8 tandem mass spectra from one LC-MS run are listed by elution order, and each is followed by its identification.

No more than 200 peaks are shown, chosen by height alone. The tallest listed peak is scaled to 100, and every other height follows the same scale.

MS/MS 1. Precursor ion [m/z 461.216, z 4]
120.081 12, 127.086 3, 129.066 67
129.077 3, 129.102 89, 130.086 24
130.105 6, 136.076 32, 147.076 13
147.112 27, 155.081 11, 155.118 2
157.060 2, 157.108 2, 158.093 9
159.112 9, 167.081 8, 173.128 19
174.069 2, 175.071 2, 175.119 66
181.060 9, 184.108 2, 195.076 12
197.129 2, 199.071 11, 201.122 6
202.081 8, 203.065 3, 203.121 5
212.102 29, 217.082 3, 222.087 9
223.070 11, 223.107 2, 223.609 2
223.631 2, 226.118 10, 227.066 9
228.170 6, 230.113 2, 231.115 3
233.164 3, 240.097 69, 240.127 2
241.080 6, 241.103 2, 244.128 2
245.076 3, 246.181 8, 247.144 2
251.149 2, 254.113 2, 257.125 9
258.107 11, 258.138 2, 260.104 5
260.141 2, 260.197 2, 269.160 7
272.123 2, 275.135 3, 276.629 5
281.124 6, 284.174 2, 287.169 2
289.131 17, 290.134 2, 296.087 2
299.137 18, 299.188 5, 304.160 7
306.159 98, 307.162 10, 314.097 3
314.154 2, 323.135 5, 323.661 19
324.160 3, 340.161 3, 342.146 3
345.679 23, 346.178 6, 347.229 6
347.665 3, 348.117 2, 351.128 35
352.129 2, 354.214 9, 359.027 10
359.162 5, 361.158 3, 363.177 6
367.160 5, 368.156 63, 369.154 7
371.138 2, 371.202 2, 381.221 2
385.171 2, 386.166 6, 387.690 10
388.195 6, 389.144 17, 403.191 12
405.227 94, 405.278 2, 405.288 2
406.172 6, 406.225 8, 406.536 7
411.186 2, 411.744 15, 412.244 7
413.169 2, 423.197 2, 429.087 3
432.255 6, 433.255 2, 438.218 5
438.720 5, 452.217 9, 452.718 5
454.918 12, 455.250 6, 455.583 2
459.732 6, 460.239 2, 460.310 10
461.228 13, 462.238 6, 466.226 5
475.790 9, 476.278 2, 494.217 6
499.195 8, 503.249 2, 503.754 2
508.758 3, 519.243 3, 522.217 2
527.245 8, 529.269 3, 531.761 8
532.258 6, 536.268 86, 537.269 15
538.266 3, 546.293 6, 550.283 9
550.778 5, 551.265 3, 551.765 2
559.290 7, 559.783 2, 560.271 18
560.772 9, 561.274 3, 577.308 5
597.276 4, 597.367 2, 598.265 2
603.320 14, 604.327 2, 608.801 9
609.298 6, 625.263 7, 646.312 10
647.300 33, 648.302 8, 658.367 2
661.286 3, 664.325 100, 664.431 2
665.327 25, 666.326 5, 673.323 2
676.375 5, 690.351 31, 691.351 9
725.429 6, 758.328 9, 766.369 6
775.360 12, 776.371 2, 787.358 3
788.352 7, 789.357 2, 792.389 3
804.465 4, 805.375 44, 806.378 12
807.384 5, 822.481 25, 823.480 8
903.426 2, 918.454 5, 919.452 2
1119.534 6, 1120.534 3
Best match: MKDSYPGGSIDSGNKER as its M+1 isotope - confident
Mods: none; Neutral mass: 1840.835 Da (M+1 peak)
Fragment matches:
175.119 → y_1
304.160 → y_2
432.255 → y_3
546.293 → y_4
603.320 → y_5
690.351 → y_6
345.679 → y_6^2+
805.375 → y_7
403.191 → y_7^2+
918.454 → y_8
503.249 → y_9^2+
531.761 → y_10^2+
1119.534 → y_11
560.271 → y_11^2+
608.801 → y_12^2+
260.141 → b_2
625.263 → b_5
157.108 → y_1-H2O
158.093 → y_1-NH3
529.269 → y_4-NH3
673.323 → y_6-NH3
788.352 → y_7-NH3
551.265 → y_11-H2O^2+
136.076 → Y immonium
346.178 → y_6^2+ 13C
433.255 → y_3 13C
503.754 → y_9^2+ 13C
532.258 → y_10^2+ 13C
551.765 → y_11-H2O^2+ 13C
560.772 → y_11^2+ 13C
561.274 → y_11^2+ 13C2
604.327 → y_5 13C
609.298 → y_12^2+ 13C
691.351 → y_6 13C
789.357 → y_7-NH3 13C
806.378 → y_7 13C
807.384 → y_7 13C2
919.452 → y_8 13C
1120.534 → y_11 13C

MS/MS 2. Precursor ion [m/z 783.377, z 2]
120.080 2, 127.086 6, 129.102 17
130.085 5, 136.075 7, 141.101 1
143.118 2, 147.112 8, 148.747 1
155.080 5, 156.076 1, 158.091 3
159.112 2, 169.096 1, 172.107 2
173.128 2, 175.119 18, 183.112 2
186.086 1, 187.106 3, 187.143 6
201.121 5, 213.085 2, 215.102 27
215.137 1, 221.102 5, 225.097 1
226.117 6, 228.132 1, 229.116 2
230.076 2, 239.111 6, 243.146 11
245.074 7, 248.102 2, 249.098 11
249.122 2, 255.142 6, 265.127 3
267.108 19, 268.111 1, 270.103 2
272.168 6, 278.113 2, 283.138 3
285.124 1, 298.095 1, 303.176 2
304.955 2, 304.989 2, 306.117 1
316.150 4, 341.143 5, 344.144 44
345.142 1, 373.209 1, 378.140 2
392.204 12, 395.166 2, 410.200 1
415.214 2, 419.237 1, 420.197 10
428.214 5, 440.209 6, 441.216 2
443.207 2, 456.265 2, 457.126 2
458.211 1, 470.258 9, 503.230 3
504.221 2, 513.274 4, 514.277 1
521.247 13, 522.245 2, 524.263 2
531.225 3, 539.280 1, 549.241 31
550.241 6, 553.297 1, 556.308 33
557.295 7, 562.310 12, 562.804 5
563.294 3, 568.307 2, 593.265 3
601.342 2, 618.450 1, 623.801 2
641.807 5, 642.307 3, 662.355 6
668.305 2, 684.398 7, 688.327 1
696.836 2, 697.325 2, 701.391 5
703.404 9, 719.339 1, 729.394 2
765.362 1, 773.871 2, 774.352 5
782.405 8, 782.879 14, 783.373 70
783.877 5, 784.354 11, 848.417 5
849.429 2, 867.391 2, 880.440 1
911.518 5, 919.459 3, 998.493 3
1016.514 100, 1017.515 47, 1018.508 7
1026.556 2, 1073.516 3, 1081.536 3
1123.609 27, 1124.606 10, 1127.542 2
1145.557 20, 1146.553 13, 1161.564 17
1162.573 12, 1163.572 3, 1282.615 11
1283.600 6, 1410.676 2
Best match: GPQHEPAGEVGSFPR as its M+1 isotope - confident
Mods: none; Neutral mass: 1564.739 Da (M+1 peak)
Fragment matches:
175.119 → y_1
272.168 → y_2
419.237 → y_3
563.294 → y_5
662.355 → y_6
848.417 → y_8
919.459 → y_9
1016.514 → y_10
1145.557 → y_11
1282.615 → y_12
641.807 → y_12^2+
1410.676 → y_13
155.080 → b_2
283.138 → b_3
420.197 → b_4
549.241 → b_5
774.352 → b_8
158.091 → y_1-NH3
998.493 → y_10-H2O
1127.542 → y_11-H2O
696.836 → y_13-H2O^2+
697.325 → y_13-NH3^2+
265.127 → b_3-H2O
531.225 → b_5-H2O
521.247 → b_11-H2O^2+
127.086 → a_2
255.142 → a_3
392.204 → a_4
773.871 → precursor-H2O^2+
782.879 → precursor^2+
226.117 → PAG internal
395.166 → QHE internal
120.080 → F immonium
550.241 → b_5 13C
642.307 → y_12^2+ 13C
1017.515 → y_10 13C
1146.553 → y_11 13C

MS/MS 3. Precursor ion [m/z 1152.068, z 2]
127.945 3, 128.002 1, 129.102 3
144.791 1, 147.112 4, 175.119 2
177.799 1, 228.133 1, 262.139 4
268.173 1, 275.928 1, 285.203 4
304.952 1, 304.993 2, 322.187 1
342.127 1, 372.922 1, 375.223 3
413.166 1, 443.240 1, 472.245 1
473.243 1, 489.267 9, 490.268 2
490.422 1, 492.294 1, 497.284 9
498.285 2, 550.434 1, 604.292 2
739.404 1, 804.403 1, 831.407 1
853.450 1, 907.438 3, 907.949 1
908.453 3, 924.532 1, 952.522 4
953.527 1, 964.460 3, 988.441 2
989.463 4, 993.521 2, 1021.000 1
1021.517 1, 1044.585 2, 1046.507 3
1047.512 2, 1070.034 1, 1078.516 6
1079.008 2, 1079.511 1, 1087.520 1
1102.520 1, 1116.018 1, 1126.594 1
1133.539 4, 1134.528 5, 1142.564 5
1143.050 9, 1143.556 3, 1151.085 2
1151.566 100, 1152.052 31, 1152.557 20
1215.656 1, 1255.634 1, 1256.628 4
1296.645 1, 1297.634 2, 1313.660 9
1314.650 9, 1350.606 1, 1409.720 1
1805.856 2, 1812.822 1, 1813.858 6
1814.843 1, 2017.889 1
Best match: RKPDLENVSSEGGGGTLDNLDK as its M+2 isotope - fairly confident or RKPDLEN[Deamidated]VSSEGGGGTLDNLDK as its M+1 isotope - doubtful
The 1 Da shift has two readings: isotope or deamidation.
Mods: none; Neutral mass: 2302.121 Da (M+2 peak)
Fragment matches under the best match:
147.112 → y_1
262.139 → y_2
375.223 → y_3
489.267 → y_4
604.292 → y_5
1046.507 → y_11
285.203 → b_2
497.284 → b_4
739.404 → b_6
853.450 → b_7
952.522 → b_8
1126.594 → b_10
1255.634 → b_11
129.102 → y_1-H2O
472.245 → y_4-NH3
268.173 → b_2-NH3
1142.564 → precursor-NH3^2+
490.268 → y_4 13C
498.285 → b_4 13C
953.527 → b_8 13C
1047.512 → y_11 13C
1256.628 → b_11 13C

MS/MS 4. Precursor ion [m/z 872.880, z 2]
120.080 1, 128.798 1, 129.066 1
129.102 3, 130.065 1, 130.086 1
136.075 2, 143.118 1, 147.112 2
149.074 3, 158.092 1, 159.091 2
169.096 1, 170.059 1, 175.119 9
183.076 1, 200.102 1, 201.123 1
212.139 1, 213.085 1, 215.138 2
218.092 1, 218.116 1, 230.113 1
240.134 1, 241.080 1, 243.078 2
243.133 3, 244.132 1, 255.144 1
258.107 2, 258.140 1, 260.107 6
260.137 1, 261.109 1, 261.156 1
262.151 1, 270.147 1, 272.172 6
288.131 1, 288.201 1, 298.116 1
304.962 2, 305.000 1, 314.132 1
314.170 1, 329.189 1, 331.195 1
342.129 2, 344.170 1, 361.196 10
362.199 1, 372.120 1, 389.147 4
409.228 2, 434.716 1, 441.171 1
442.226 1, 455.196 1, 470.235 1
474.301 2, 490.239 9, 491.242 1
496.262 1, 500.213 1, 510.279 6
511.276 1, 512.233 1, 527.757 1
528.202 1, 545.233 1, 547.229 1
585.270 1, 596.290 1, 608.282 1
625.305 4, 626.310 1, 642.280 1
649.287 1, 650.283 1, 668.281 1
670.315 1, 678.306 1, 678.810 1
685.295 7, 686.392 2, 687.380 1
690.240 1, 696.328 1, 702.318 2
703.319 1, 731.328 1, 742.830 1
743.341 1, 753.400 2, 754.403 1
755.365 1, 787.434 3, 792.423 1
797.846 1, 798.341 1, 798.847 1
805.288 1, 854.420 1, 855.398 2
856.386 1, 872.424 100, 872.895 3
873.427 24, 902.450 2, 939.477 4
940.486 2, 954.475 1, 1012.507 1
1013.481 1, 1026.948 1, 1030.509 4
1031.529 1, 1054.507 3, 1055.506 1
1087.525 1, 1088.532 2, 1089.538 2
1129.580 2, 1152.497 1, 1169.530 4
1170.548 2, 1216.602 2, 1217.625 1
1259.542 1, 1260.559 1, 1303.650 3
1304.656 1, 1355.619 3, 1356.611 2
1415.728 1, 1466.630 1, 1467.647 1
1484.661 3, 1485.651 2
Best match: MQEWDDWKDTHPR as its M+1 isotope - confident
Mods: none; Neutral mass: 1743.745 Da (M+1 peak)
Fragment matches:
175.119 → y_1
272.172 → y_2
409.228 → y_3
510.279 → y_4
625.305 → y_5
753.400 → y_6
939.477 → y_7
1054.507 → y_8
527.757 → y_8^2+
1169.530 → y_9
585.270 → y_9^2+
1355.619 → y_10
678.306 → y_10^2+
1484.661 → y_11
742.830 → y_11^2+
260.107 → b_2
389.147 → b_3
805.288 → b_6
158.092 → y_1-NH3
255.144 → y_2-NH3
608.282 → y_5-NH3
1152.497 → y_9-NH3
1466.630 → y_11-H2O
797.846 → y_12-H2O^2+
798.341 → y_12-NH3^2+
243.078 → b_2-NH3
372.120 → b_3-NH3
545.233 → DDWK internal
159.091 → W immonium
261.109 → b_2 13C
626.310 → y_5 13C
678.810 → y_10^2+ 13C
754.403 → y_6 13C
798.847 → y_12-NH3^2+ 13C
940.486 → y_7 13C
1055.506 → y_8 13C
1356.611 → y_10 13C

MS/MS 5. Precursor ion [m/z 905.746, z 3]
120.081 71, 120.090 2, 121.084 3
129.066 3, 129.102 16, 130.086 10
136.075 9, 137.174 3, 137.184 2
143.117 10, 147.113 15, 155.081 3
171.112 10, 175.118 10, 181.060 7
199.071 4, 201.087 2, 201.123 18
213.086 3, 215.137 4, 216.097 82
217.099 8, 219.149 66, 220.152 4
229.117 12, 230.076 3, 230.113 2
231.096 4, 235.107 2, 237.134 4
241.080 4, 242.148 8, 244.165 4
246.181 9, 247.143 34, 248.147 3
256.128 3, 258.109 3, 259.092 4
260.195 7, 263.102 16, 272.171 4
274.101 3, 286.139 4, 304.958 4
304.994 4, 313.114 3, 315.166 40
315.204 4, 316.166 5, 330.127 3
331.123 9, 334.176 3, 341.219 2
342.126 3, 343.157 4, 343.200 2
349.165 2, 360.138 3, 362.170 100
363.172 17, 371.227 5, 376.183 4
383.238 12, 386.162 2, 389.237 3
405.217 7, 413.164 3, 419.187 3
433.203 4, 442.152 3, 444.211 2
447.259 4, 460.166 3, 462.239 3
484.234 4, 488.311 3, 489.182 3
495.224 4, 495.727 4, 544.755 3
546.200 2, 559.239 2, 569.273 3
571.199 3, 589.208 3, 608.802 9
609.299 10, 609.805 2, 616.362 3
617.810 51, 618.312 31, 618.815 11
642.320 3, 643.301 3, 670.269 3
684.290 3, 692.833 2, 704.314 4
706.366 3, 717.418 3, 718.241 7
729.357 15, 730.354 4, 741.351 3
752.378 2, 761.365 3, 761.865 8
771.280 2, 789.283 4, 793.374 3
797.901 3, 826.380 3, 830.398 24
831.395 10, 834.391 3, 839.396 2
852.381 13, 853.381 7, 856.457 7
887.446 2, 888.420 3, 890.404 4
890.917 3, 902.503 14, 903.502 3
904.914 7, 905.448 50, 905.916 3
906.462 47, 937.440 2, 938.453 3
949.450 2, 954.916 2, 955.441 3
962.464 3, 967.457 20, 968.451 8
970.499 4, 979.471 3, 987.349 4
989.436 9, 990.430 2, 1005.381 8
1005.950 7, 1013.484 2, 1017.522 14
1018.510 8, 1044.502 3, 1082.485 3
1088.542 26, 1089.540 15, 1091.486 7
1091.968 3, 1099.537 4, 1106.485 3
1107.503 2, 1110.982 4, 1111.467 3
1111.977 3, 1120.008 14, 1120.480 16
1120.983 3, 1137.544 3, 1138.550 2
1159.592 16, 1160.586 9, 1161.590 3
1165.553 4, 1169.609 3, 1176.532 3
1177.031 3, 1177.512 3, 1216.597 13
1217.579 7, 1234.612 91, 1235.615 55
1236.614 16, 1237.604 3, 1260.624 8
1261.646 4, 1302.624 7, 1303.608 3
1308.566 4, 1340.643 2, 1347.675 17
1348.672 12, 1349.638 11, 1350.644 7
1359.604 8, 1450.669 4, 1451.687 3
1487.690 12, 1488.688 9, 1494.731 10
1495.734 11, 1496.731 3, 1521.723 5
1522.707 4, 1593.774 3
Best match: VFDLGGDTEEEATDPGLHTSGSDHVK as its M+2 isotope - confident
Mods: none; Neutral mass: 2714.216 Da (M+2 peak)
Fragment matches:
147.113 → y_1
246.181 → y_2
383.238 → y_3
642.320 → y_6
729.357 → y_7
830.398 → y_8
967.457 → y_9
484.234 → y_9^2+
1234.612 → y_12
617.810 → y_12^2+
1349.638 → y_13
1521.723 → y_15
761.365 → y_15^2+
890.404 → y_17^2+
1091.486 → y_21^2+
1176.532 → y_23^2+
247.143 → b_2
362.170 → b_3
129.102 → y_1-H2O
130.086 → y_1-NH3
949.450 → y_9-H2O
1216.597 → y_12-H2O
1217.579 → y_12-NH3
608.802 → y_12-H2O^2+
609.299 → y_12-NH3^2+
1110.982 → y_22-H2O^2+
1111.467 → y_22-NH3^2+
219.149 → a_2
334.176 → a_3
143.117 → LG-CO internal
155.081 → PG internal
171.112 → LG internal
201.087 → EA internal
201.123 → DL-CO internal
213.086 → DP internal
229.117 → DL internal
230.076 → GGD internal
231.096 → TE internal
235.107 → FD-CO internal
237.134 → HV internal
241.080 → EE-H2O internal
259.092 → EE internal
263.102 → FD internal
274.101 → GDT internal
286.139 → DLG internal
330.127 → EEA internal
331.123 → GGDT internal
342.126 → TEE-H2O internal
360.138 → TEE internal
376.183 → FDL internal
433.203 → FDLG internal
489.182 → TEEE internal
120.081 → F immonium
121.084 → F immonium 13C
220.152 → a_2 13C
248.147 → b_2 13C
363.172 → b_3 13C
609.805 → y_12-NH3^2+ 13C
618.312 → y_12^2+ 13C
618.815 → y_12^2+ 13C2
730.354 → y_7 13C
761.865 → y_15^2+ 13C
831.395 → y_8 13C
1111.977 → y_22-NH3^2+ 13C
1177.031 → y_23^2+ 13C
1235.615 → y_12 13C
1236.614 → y_12 13C2
1350.644 → y_13 13C

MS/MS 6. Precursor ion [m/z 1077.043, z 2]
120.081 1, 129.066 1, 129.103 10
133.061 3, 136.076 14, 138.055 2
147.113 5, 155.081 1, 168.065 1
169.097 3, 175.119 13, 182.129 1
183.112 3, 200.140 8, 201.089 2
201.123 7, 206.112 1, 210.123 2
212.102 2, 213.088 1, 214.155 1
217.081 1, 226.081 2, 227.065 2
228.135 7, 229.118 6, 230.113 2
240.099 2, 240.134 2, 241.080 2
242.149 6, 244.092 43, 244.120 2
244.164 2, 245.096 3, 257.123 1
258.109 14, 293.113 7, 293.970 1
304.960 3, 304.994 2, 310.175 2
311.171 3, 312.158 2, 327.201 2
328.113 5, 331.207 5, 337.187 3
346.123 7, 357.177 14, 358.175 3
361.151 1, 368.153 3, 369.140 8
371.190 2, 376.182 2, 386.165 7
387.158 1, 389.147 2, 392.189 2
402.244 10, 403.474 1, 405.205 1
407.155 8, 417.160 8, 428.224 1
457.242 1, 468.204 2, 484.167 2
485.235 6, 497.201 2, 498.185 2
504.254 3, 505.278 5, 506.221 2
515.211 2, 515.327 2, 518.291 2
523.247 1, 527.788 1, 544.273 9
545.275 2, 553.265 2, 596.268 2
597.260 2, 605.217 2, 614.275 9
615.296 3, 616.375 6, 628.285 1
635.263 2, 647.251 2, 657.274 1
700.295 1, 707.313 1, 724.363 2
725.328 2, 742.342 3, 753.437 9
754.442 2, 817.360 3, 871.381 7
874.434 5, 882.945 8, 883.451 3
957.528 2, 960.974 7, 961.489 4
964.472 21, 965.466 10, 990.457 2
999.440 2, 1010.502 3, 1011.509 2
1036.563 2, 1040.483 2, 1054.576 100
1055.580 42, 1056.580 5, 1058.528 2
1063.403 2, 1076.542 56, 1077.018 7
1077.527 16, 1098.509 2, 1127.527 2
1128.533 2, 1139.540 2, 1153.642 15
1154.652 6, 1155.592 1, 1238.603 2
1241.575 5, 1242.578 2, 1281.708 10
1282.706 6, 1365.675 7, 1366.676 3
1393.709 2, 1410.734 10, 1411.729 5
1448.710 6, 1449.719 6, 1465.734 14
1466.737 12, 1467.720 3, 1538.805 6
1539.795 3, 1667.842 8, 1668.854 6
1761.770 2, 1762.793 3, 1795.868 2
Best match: DQIQEQEQVPGFHTIAGVR as its M+1 isotope - confident
Mods: none; Neutral mass: 2152.071 Da (M+1 peak)
Fragment matches:
175.119 → y_1
331.207 → y_3
402.244 → y_4
515.327 → y_5
616.375 → y_6
753.437 → y_7
957.528 → y_9
1054.576 → y_10
527.788 → y_10^2+
1153.642 → y_11
1281.708 → y_12
1410.734 → y_13
1538.805 → y_14
1667.842 → y_15
244.092 → b_2
357.177 → b_3
485.235 → b_4
614.275 → b_5
742.342 → b_6
871.381 → b_7
999.440 → b_8
1098.509 → b_9
1036.563 → y_10-H2O
1393.709 → y_13-NH3
1010.502 → y_18-NH3^2+
226.081 → b_2-H2O
227.065 → b_2-NH3
468.204 → b_4-NH3
596.268 → b_5-H2O
597.260 → b_5-NH3
457.242 → a_4
1076.542 → precursor^2+
129.066 → AG internal
155.081 → PG internal
200.140 → QV-CO internal
214.155 → QI-CO internal
228.135 → QV internal
230.113 → QE-CO internal
240.099 → QE-H2O internal
242.149 → QI internal
258.109 → QE internal
368.153 → QEQ-H2O internal
371.190 → IQE internal
386.165 → QEQ internal
515.211 → QEQE internal
120.081 → F immonium
245.096 → b_2 13C
754.442 → y_7 13C
1055.580 → y_10 13C
1056.580 → y_10 13C2
1154.652 → y_11 13C
1282.706 → y_12 13C
1411.729 → y_13 13C
1539.795 → y_14 13C
1668.854 → y_15 13C

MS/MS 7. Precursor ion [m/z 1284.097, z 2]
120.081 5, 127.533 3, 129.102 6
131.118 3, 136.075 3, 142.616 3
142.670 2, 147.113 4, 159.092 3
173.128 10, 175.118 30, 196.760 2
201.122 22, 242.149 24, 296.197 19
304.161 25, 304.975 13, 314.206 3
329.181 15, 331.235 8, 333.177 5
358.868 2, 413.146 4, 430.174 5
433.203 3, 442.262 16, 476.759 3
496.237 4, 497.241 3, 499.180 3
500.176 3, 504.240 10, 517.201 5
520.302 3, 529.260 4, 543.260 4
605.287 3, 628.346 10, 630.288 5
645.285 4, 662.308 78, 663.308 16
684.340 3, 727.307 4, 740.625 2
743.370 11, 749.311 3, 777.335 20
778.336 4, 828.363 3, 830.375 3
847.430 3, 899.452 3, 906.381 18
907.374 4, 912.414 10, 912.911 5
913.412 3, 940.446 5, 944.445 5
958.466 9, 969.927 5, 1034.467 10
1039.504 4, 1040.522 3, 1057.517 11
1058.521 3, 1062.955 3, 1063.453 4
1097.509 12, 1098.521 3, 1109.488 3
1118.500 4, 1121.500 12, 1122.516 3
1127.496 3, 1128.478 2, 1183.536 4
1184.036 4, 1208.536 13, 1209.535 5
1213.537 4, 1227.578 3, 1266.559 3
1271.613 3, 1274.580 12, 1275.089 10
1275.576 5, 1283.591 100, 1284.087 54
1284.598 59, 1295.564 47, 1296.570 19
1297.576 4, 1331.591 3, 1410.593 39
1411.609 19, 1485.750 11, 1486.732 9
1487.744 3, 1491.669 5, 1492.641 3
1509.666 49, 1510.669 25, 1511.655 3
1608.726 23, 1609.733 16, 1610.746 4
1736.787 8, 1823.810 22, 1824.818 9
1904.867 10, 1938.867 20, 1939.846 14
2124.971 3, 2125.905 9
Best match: ISLQWDSQVVDSSSKEDGTAEER as its M+1 isotope - confident
Mods: none; Neutral mass: 2566.179 Da (M+1 peak)
Fragment matches:
175.118 → y_1
304.161 → y_2
433.203 → y_3
504.240 → y_4
605.287 → y_5
662.308 → y_6
777.335 → y_7
906.381 → y_8
1034.467 → y_9
1121.500 → y_10
1208.536 → y_11
1295.564 → y_12
1410.593 → y_13
1509.666 → y_14
1608.726 → y_15
1736.787 → y_16
1823.810 → y_17
912.414 → y_17^2+
1938.867 → y_18
969.927 → y_18^2+
1062.955 → y_19^2+
1183.536 → y_21^2+
201.122 → b_2
314.206 → b_3
442.262 → b_4
628.346 → b_5
743.370 → b_6
958.466 → b_8
1057.517 → b_9
1271.613 → b_11
1904.867 → b_17
645.285 → y_6-NH3
1491.669 → y_14-H2O
1492.641 → y_14-NH3
296.197 → b_3-H2O
940.446 → b_8-H2O
1039.504 → b_9-H2O
173.128 → a_2
1274.580 → precursor-H2O^2+
1283.591 → precursor^2+
242.149 → LQ internal
329.181 → SLQ internal
430.174 → QWD internal
517.201 → QWDS internal
159.092 → W immonium
663.308 → y_6 13C
778.336 → y_7 13C
912.911 → y_17^2+ 13C
913.412 → y_17^2+ 13C2
1058.521 → b_9 13C
1063.453 → y_19^2+ 13C
1184.036 → y_21^2+ 13C
1209.535 → y_11 13C
1275.089 → precursor-H2O^2+ 13C
1284.087 → precursor^2+ 13C
1284.598 → precursor^2+ 13C2
1296.570 → y_12 13C
1297.576 → y_12 13C2
1510.669 → y_14 13C
1609.733 → y_15 13C
1610.746 → y_15 13C2
1824.818 → y_17 13C

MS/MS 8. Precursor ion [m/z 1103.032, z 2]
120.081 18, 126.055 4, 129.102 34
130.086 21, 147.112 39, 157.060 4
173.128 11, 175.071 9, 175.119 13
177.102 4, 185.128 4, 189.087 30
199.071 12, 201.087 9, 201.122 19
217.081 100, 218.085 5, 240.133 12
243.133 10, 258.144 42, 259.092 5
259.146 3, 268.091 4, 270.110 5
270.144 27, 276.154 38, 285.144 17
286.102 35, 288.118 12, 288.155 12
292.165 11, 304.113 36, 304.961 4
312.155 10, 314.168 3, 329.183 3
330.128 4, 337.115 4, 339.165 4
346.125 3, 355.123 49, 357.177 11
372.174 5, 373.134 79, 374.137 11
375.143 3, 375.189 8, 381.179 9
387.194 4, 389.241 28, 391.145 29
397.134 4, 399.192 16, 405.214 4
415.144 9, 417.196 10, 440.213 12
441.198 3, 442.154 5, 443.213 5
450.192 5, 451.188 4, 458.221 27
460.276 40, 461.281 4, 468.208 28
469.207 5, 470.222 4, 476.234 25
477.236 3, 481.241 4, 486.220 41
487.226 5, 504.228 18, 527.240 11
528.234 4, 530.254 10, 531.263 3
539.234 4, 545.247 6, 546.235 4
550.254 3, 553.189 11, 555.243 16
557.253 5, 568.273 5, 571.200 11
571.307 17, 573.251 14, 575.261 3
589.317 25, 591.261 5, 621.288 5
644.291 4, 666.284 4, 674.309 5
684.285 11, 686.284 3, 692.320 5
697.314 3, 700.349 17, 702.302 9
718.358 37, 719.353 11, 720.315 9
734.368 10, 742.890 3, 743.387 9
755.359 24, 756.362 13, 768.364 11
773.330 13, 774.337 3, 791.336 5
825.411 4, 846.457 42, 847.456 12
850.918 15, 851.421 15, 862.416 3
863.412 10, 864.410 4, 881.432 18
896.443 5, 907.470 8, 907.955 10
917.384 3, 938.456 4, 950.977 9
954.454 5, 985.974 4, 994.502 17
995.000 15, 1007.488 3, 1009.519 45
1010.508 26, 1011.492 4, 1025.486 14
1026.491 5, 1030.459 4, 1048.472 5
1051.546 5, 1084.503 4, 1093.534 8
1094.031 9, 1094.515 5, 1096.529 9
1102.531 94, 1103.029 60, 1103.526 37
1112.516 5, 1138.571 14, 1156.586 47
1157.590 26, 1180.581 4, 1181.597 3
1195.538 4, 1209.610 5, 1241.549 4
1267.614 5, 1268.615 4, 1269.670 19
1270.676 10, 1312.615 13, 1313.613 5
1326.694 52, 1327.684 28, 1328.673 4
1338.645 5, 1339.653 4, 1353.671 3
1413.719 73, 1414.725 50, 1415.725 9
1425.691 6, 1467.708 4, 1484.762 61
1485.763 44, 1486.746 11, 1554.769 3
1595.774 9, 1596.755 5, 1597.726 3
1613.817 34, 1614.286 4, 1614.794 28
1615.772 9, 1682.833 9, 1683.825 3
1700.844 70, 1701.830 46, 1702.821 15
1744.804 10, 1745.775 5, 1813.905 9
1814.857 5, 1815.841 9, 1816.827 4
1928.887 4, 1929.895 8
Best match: SESSLSEASGLFYKEEALEK as its M+1 isotope - confident
Mods: none; Neutral mass: 2204.049 Da (M+1 peak)
Fragment matches:
147.112 → y_1
276.154 → y_2
389.241 → y_3
460.276 → y_4
589.317 → y_5
718.358 → y_6
846.457 → y_7
1009.519 → y_8
1156.586 → y_9
1269.670 → y_10
1326.694 → y_11
1413.719 → y_12
1484.762 → y_13
742.890 → y_13^2+
1613.817 → y_14
1700.844 → y_15
850.918 → y_15^2+
1813.905 → y_16
907.470 → y_16^2+
950.977 → y_17^2+
994.502 → y_18^2+
217.081 → b_2
304.113 → b_3
391.145 → b_4
504.228 → b_5
591.261 → b_6
791.336 → b_8
1048.472 → b_11
1195.538 → b_12
1744.804 → b_16
1815.841 → b_17
1928.887 → b_18
129.102 → y_1-H2O
130.086 → y_1-NH3
258.144 → y_2-H2O
571.307 → y_5-H2O
700.349 → y_6-H2O
1138.571 → y_9-H2O
734.368 → y_13-NH3^2+
1595.774 → y_14-H2O
1596.755 → y_14-NH3
1682.833 → y_15-H2O
985.974 → y_18-NH3^2+
199.071 → b_2-H2O
286.102 → b_3-H2O
373.134 → b_4-H2O
486.220 → b_5-H2O
573.251 → b_6-H2O
702.302 → b_7-H2O
773.330 → b_8-H2O
917.384 → b_10-H2O
1030.459 → b_11-H2O
1597.726 → b_15-H2O
189.087 → a_2
476.234 → a_5
1093.534 → precursor-H2O^2+
1102.531 → precursor^2+
157.060 → SS-H2O internal
173.128 → SL-CO internal
175.071 → SS internal
185.128 → AL internal
201.087 → EA internal
201.122 → SL internal
243.133 → LE internal
259.092 → EE internal
270.110 → SEA-H2O internal
270.144 → SSL-H2O internal
288.118 → SEA internal
288.155 → SSL internal
292.165 → YK internal
314.168 → EAL internal
329.183 → ASGL internal
330.128 → EEA internal
375.189 → SSLS internal
405.214 → SGLF internal
417.196 → ESSL internal
443.213 → EEAL internal
458.221 → KEEA internal
481.241 → GLFY internal
550.254 → YKEE internal
568.273 → FYKE internal
120.081 → F immonium
218.085 → b_2 13C
259.146 → y_2-H2O 13C
374.137 → b_4-H2O 13C
375.143 → b_4-H2O 13C2
461.281 → y_4 13C
477.236 → a_5 13C
487.226 → b_5-H2O 13C
743.387 → y_13^2+ 13C
774.337 → b_8-H2O 13C
847.456 → y_7 13C
851.421 → y_15^2+ 13C
995.000 → y_18^2+ 13C
1094.031 → precursor-H2O^2+ 13C
1103.029 → precursor^2+ 13C
1103.526 → precursor^2+ 13C2
1157.590 → y_9 13C
1270.676 → y_10 13C
1414.725 → y_12 13C
1415.725 → y_12 13C2
1485.763 → y_13 13C
1683.825 → y_15-H2O 13C
1929.895 → b_18 13C

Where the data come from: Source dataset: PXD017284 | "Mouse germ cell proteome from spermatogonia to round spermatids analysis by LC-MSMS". Sample source (organism): Mus musculus. The sample: material: male germ cells; time: round spermatids; fraction: fraction 1. The proteins underwent trypsin digestion. MS2 spectra: HCD, acquired on Q Exactive HF.